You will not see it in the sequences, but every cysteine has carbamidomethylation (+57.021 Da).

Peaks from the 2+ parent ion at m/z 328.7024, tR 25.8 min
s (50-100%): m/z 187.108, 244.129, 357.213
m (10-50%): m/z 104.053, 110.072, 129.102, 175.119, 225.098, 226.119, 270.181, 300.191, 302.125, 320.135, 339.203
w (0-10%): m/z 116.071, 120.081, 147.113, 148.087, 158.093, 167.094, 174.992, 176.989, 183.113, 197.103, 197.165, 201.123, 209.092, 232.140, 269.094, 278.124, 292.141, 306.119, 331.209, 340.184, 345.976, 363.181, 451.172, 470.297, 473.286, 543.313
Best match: TGVVLAP, probability 70%
Precursor neutral mass: 655.390 Da
What each peak is:
116.071: y1
187.108: y2
300.191: y3
339.203: b4-H2O
357.213: b4
470.297: b5

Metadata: The protein sample was treated with trypsin for digestion. Fragmentation: HCD; instrument: Q Exactive HF.